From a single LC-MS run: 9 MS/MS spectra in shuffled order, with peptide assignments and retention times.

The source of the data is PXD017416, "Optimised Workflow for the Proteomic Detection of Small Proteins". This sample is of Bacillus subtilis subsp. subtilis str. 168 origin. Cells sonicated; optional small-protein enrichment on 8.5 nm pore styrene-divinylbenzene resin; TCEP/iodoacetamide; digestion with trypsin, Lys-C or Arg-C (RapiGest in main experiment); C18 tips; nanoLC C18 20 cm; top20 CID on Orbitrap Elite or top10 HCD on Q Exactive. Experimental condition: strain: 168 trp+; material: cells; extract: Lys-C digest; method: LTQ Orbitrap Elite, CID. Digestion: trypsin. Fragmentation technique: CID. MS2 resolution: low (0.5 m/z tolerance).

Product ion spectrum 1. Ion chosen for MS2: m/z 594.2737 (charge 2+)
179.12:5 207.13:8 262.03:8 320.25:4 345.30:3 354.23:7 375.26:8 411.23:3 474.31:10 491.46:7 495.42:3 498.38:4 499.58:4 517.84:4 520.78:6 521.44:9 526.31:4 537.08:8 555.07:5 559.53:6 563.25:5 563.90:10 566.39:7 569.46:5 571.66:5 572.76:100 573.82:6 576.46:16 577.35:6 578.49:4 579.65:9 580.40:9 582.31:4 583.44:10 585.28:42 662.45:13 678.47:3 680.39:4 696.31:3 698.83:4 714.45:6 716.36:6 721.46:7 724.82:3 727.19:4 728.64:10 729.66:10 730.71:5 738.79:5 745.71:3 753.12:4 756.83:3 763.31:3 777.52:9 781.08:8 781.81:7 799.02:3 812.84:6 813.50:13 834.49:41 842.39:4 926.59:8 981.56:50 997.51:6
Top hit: [Carbamyl]-YFGDGMVIDK (probable, 90%)
Assigned peaks: 179.12 = a1 | 207.13 = b1 | 354.23 = b2 | 375.26 = y3 | 411.23 = b3 | 474.31 = y4 | 498.38 = a4 | 526.31 = b4 | 583.44 = b5 | 585.28 = precursor-H2O++ | 662.45 = y6 | 696.31 = b6-H2O | 714.45 = b6 | 777.52 = y7 | 813.50 = b7 | 834.49 = y8 | 926.59 = b8 | 981.56 = y9
Eluted at 111.3 min

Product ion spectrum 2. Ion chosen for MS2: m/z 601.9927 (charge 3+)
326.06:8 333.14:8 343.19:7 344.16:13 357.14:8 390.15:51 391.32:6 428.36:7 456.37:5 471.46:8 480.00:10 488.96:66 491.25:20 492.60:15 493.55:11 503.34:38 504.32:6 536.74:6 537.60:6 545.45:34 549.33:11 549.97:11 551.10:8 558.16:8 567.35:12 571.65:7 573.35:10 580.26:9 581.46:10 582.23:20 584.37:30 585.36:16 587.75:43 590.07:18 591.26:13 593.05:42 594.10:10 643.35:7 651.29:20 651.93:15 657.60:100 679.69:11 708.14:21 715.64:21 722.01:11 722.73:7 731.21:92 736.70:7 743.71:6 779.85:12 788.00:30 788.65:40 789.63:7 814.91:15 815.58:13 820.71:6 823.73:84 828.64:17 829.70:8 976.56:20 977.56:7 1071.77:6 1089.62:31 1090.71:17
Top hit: [Carbamyl]-DANFESLRLIVLGGEK (probable, 85%)
Assigned peaks: 333.14 = y3 | 344.16 = b3 | 390.15 = y4 | 391.32 = y4 isotope | 480.00 = b8-H2O++ | 488.96 = b8++ | 491.25 = b4 | 503.34 = y5 | 504.32 = y5 isotope | 545.45 = b9++ | 549.33 = y10++ or y15+++ | 593.05 = y11++ | 651.29 = b11++ | 657.60 = y12++ | 708.14 = b12++ | 715.64 = y7 | 722.01 = y13-H2O++ | 731.21 = y13++ | 736.70 = b13++ | 788.00 = y14++ | 823.73 = y15++ | 828.64 = y8 | 976.56 = b8 | 977.56 = b8 isotope | 1089.62 = b9 | 1090.71 = b9 isotope
Eluted at 137.5 min

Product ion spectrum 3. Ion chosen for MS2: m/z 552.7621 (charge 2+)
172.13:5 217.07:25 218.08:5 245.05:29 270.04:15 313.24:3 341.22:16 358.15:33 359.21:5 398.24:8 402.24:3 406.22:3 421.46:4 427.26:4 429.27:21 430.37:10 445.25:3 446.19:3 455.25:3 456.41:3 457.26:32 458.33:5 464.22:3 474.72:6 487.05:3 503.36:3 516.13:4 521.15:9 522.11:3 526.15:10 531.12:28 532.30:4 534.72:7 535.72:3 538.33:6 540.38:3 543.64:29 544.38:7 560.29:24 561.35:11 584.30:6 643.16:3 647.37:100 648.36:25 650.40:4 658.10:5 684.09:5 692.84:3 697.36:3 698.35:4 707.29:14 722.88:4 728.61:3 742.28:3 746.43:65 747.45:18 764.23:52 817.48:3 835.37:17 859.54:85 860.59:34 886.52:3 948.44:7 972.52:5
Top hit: [Carbamyl]-LLAGGEGDDSK (probable, 90%)
Assigned peaks: 217.07 = y2-NH3 | 270.04 = b2 | 313.24 = a3 | 341.22 = b3 | 398.24 = b4 | 427.26 = a5 | 455.25 = b5 | 464.22 = y4 | 474.72 = y10++ | 521.15 = y5 | 522.11 = y5 isotope | 543.64 = precursor-H2O++ | 584.30 = b6 | 650.40 = y6 | 707.29 = y7 | 764.23 = y8 | 835.37 = y9 | 948.44 = y10
Eluted at 76.2 min

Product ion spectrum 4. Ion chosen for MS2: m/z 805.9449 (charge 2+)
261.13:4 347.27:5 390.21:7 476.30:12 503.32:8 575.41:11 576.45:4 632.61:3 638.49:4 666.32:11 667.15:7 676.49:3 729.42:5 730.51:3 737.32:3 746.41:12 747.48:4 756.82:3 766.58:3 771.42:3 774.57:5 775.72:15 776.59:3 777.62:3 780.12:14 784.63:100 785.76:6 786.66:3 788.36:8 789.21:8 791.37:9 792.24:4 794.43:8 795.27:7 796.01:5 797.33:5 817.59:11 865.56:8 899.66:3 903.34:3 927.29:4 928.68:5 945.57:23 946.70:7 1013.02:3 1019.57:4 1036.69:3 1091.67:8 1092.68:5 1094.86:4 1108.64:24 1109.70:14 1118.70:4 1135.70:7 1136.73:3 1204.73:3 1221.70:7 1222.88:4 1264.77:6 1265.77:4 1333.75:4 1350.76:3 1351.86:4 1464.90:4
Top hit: FLELYQAK[Carbamyl]VESLK (probable, 90%)
Assigned peaks: 261.13 = b2 | 347.27 = y3 | 390.21 = b3 | 476.30 = y4 | 503.32 = b4 | 575.41 = y5 | 576.45 = y5 isotope | 638.49 = a5 | 666.32 = b5 | 729.42 = y6-NH3 | 730.51 = y6-NH3 isotope | 746.41 = y6 | 747.48 = y6 isotope | 794.43 = b6 | 817.59 = y7 | 865.56 = b7 | 945.57 = y8 | 946.70 = y8 isotope | 1019.57 = b8-NH3 | 1036.69 = b8 | 1091.67 = y9-NH3 | 1092.68 = y9-NH3 isotope | 1108.64 = y9 | 1109.70 = y9 isotope | 1118.70 = b9-NH3 | 1135.70 = b9 | 1136.73 = b9 isotope | 1204.73 = y10-NH3 | 1221.70 = y10 | 1222.88 = y10 isotope | 1264.77 = b10 | 1265.77 = b10 isotope | 1350.76 = y11 | 1351.86 = b11 | 1464.90 = b12
Eluted at 114.0 min

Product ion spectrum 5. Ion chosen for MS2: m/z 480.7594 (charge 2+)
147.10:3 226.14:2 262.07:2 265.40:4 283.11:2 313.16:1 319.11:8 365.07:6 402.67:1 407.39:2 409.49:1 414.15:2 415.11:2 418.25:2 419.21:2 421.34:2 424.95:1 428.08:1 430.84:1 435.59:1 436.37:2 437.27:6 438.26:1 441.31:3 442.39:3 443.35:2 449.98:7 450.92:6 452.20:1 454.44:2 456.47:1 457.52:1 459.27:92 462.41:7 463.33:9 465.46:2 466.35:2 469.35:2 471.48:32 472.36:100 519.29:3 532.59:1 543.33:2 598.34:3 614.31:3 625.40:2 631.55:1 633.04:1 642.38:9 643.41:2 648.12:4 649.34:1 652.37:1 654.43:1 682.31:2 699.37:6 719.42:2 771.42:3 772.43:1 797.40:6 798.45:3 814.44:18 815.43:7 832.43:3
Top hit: [Carbamyl]-IRETVGDK (probable, 85%)
Assigned peaks: 147.10 = y1 | 262.07 = y2 | 319.11 = y3 | 418.25 = y4 | 471.48 = precursor-H2O++ | 519.29 = y5 | 543.33 = b4 | 614.31 = a5 | 642.38 = b5 | 643.41 = b5 isotope | 682.31 = b6-NH3 | 699.37 = b6 | 797.40 = b7-NH3 | 798.45 = b7-NH3 isotope | 814.44 = b7 | 815.43 = b7 isotope
Eluted at 30.7 min

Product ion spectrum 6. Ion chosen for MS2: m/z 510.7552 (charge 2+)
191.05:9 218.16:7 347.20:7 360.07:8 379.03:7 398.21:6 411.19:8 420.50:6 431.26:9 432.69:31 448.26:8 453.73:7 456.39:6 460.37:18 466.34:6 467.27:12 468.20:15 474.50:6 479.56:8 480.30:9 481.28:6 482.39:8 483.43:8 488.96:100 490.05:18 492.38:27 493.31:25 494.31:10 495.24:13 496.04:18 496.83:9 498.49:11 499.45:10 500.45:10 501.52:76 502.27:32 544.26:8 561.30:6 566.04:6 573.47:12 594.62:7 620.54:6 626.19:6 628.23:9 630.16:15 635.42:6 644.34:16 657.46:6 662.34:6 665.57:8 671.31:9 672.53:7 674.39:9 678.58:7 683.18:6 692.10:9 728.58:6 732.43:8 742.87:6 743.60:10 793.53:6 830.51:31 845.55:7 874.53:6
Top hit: [Carbamyl]-M[Oxidation]ADAILEAK (probable, 90%)
Assigned peaks: 191.05 = b1 | 218.16 = y2 | 347.20 = y3 | 448.26 = b4 | 460.37 = y4 | 501.52 = precursor-H2O++ | 561.30 = b5 | 573.47 = y5 | 644.34 = y6 | 674.39 = b6 | 830.51 = y8 | 874.53 = b8
Eluted at 73.4 min

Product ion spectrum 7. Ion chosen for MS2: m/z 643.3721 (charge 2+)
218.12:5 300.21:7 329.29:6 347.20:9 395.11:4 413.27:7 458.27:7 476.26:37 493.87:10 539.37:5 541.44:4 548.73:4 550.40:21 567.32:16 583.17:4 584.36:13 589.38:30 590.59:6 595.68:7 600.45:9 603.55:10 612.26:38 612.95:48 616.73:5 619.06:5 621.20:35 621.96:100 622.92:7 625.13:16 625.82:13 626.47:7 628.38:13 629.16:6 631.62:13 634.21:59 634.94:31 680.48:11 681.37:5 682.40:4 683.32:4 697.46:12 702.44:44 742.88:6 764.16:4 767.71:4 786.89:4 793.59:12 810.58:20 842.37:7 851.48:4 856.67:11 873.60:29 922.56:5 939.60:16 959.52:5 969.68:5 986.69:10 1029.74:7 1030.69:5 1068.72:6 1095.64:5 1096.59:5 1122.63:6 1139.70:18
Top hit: ADILK[Carbamyl]LIEEAK (probable, 90%)
Assigned peaks: 218.12 = y2 | 300.21 = b3 | 329.29 = y3-H2O | 347.20 = y3 | 413.27 = b4 | 458.27 = y4-H2O | 476.26 = y4 | 493.87 = y8++ | 550.40 = y9++ | 567.32 = b5-NH3 | 584.36 = b5 | 589.38 = y5 | 634.21 = precursor-H2O++ | 680.48 = b6-NH3 | 681.37 = b6-NH3 isotope | 697.46 = b6 | 702.44 = y6 | 793.59 = b7-NH3 | 810.58 = b7 | 873.60 = y7 | 922.56 = b8-NH3 | 939.60 = b8 | 969.68 = y8-NH3 | 986.69 = y8 | 1068.72 = b9 | 1122.63 = b10-NH3 | 1139.70 = b10
Eluted at 124.5 min

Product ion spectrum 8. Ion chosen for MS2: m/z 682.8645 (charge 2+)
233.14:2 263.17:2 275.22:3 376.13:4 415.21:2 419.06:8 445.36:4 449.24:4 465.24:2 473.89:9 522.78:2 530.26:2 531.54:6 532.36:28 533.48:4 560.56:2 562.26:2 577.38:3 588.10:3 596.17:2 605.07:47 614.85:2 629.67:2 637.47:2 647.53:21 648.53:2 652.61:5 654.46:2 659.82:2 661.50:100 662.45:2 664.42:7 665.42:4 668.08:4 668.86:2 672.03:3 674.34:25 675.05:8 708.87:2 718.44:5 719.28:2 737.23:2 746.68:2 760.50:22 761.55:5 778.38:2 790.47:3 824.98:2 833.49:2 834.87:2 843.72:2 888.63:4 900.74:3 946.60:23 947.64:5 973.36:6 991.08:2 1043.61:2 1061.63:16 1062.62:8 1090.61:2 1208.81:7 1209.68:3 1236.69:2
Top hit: [Carbamyl]-LFDWIDSAVKK (probable, 90%)
Assigned peaks: 275.22 = y2 | 445.36 = y4 | 473.89 = y8++ | 531.54 = y9++ | 532.36 = y5 | 533.48 = y5 isotope | 577.38 = a4 | 605.07 = y10++ | 647.53 = y6 | 648.53 = y6 isotope | 718.44 = b5 | 719.28 = b5 isotope | 760.50 = y7 | 761.55 = y7 isotope | 833.49 = b6 | 946.60 = y8 | 947.64 = y8 isotope | 1043.61 = y9-H2O | 1061.63 = y9 | 1090.61 = b9 | 1208.81 = y10 | 1209.68 = y10 isotope
Eluted at 148.2 min

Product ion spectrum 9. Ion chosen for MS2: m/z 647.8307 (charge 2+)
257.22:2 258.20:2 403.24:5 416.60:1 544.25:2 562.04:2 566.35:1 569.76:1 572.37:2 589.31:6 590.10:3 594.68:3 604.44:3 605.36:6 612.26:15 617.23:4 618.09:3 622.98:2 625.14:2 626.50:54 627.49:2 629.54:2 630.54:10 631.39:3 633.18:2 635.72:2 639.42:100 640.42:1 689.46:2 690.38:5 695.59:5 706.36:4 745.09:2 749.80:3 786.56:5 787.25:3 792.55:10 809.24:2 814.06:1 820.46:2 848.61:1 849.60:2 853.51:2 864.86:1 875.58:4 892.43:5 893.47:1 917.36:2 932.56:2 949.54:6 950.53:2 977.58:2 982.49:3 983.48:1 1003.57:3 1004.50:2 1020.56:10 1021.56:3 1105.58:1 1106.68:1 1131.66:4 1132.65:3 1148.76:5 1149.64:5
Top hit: [Carbamyl]-LREYTWGAQK (probable, 85%)
Assigned peaks: 258.20 = y2-NH3 | 403.24 = y4 | 589.31 = y5 | 605.36 = b4 | 690.38 = y6 | 706.36 = b5 | 853.51 = y7 | 892.43 = b6 | 893.47 = b6 isotope | 949.54 = b7 | 950.53 = b7 isotope | 982.49 = y8 | 983.48 = y8 isotope | 1003.57 = b8-NH3 | 1004.50 = b8-NH3 isotope | 1020.56 = b8 | 1021.56 = b8 isotope | 1131.66 = b9-NH3 | 1132.65 = b9-NH3 isotope
Eluted at 67.9 min